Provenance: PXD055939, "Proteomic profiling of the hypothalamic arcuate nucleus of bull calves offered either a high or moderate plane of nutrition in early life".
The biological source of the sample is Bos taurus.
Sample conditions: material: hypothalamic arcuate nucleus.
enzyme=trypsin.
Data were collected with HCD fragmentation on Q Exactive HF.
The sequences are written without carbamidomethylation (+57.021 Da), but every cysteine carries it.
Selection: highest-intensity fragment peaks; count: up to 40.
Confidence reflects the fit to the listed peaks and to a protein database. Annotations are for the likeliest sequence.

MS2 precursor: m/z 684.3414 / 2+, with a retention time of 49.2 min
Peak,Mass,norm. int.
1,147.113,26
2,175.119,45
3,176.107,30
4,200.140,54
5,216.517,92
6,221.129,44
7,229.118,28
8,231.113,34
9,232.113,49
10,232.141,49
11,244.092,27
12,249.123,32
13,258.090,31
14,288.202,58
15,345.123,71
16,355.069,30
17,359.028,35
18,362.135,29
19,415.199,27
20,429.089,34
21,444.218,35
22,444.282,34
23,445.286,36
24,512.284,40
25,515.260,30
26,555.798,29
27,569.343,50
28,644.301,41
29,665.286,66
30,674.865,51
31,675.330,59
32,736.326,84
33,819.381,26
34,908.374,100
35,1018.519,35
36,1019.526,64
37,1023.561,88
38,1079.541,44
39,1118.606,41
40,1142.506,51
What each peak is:
- 175.119: y(1)+ +R
- 232.141: y(2)+ +G
- 444.218: y(4)+ +PD
- 515.260: y(5)+ +A
- 1023.561: y(10)+
- 512.284: y(10)++
- 555.798: y(11)++ +S
- 258.090: b(2)+ +CP
- 345.123: b(3)+ +S
- 675.330: prec-H2O++
Suggested sequence: CPSPGLQLAPDGR
Estimated probability: 99%
PTMs: only the fixed ones
Calculated mass: 1366.6663 Da
Matched intensity: 26%
Backbone bonds with an ion: 6 of 12
Order not fixed by the main ion series: C1-P2, P4-L8, P10-D11